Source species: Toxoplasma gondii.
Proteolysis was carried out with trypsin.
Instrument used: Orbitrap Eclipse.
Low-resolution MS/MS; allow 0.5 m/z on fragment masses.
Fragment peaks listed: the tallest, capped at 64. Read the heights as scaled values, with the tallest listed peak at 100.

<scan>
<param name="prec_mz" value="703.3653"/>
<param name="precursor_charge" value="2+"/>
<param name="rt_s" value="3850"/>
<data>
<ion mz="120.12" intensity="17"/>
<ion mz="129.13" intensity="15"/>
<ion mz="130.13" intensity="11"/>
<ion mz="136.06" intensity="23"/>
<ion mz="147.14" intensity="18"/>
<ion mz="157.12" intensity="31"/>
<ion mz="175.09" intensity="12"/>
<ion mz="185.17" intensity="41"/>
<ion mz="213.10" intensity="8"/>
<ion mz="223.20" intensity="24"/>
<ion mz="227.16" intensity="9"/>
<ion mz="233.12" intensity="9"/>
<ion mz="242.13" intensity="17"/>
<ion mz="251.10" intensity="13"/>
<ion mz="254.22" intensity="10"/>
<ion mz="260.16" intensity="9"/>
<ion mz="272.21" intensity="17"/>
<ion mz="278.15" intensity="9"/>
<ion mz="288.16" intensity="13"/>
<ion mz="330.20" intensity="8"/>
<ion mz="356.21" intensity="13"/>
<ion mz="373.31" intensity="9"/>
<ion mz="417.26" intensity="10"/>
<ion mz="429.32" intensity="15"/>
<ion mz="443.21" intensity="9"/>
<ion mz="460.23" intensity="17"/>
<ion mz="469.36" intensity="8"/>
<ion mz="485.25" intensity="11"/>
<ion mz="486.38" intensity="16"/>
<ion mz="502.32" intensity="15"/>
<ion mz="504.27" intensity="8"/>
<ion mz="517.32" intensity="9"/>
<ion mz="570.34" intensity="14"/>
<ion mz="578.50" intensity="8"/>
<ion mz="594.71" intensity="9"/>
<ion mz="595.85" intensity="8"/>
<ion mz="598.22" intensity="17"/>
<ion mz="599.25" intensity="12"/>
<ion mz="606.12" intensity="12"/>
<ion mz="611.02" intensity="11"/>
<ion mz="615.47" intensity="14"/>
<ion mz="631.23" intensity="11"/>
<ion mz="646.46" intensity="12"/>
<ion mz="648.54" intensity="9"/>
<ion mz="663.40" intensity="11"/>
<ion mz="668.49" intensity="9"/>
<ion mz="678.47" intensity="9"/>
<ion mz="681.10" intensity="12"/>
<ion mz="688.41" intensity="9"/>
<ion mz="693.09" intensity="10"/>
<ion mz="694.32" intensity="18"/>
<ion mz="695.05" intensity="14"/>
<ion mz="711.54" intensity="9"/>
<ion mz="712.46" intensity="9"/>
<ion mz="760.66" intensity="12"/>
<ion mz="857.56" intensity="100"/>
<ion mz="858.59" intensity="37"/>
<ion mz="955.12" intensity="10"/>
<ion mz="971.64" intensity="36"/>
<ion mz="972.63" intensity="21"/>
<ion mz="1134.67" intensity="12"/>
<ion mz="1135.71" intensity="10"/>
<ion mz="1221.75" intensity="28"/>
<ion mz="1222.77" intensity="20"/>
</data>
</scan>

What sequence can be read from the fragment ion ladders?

Charge 2+ and m/z 703.3653 put the neutral mass of the precursor at 1404.716 Da.

y ladder, read from the C-terminal end, beginning with water plus a proton (19.018):
y1 147.14: +128.12 = K/Q
y2 260.16: +113.02 = L/I
y3 373.31: +113.15 = L/I
y4 502.32: +129.01 = E
y? 857.56: +355.24 = a stretch of undetermined residues
y? 971.64: +114.08 = N
y? 1134.67: +163.03 = Y
y? 1221.75: +87.08 = S
Beyond the last y ion, up to the whole peptide (MH+): 183.97 = a gap (could be A + L/I, or P + S, in either order)

b series, read from the N-terminus, starting from a proton (1.007):
b2 185.17: +184.16 = a gap (could be A + L/I, or P + S, in either order)
b3 272.21: +87.04 = S
b? 646.46: +374.25 = a stretch of undetermined residues

Between the cleavages of b 646.46 and y 857.56, by the precursor mass: 97.29 = P
Between the cleavages of b 646.46 and y 502.32, by the precursor mass: 257.95 = perhaps E + E

From these steps alone: (184.16 Da)SYNP(257.95 Da)ELL(K/Q). Read L as L or I.

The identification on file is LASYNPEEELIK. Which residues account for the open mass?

Gap 184.16 -> LA (184.121)
Gap 257.95 -> EE (258.085)
The whole peptide comes to 1404.714 Da, against 1404.716 measured.

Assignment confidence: 0.99
Peak labels: 129.13 y1-H2O, 136.06 Imm-Y, 147.14 y1, 157.12 a2, 185.17 b2, 254.22 b3-H2O, 260.16 y2, 272.21 b3, 373.31 y3, 417.26 b4-H2O, 429.32 y7++, 486.38 y8++, 502.32 y4, 646.46 b6, 694.32 p-H2O++, 857.56 y7, 858.59 y7 isotope, 971.64 y8, 972.63 y8 isotope, 1134.67 y9, 1135.71 y9 isotope, 1221.75 y10, 1222.77 y10 isotope